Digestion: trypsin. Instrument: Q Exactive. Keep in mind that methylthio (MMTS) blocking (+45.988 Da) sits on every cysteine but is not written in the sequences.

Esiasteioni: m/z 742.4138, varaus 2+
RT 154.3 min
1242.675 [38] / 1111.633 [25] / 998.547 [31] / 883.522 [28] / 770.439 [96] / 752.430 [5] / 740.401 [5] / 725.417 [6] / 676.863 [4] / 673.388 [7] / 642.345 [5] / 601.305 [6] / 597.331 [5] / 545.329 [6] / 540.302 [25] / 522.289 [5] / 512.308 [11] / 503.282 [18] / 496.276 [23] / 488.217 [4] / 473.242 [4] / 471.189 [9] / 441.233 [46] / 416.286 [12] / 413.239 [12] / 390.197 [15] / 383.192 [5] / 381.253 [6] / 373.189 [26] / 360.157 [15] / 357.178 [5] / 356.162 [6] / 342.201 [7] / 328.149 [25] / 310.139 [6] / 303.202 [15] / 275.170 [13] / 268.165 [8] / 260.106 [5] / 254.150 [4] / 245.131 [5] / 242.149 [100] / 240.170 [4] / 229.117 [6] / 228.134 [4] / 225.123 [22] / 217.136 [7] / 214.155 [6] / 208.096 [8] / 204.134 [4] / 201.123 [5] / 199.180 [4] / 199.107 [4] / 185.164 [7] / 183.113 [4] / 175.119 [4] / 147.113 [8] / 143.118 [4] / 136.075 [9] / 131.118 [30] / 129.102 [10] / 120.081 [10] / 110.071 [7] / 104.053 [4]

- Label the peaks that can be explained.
  147.113 y_1 +K, 275.170 y_3 +GA, 390.197 y_4 +D, 503.282 y_5 +I, 673.388 y_7 +GI, 770.439 y_8 +P, 883.522 y_9 +L, 998.547 y_10 +D, 1111.633 y_11 +L, 1242.675 y_12 +M, 242.149 b_2 +IQ, 373.189 b_3 +M, 601.305 b_5 +LD, 129.102 y_1-H2O, 201.123 y_2-NH3, 752.430 y_8-H2O, 676.863 y_13-H2O 2+, 225.123 b_2-NH3, 356.162 b_3-NH3, 214.155 a_2, 217.136 internal ML-CO, 229.117 internal LD, 245.131 internal ML, 260.106 internal QM, 268.165 internal LPG, 342.201 internal LDL, 357.178 internal IDGA, 360.157 internal MLD, 383.192 internal DLPG, 473.242 internal MLDL, 488.217 internal QMLD, 496.276 internal PGIID, 104.053 immonium M

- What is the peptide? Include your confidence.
  1. IQMLDLPGIIDGAK (prob. 0.99)

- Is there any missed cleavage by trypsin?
  No, none.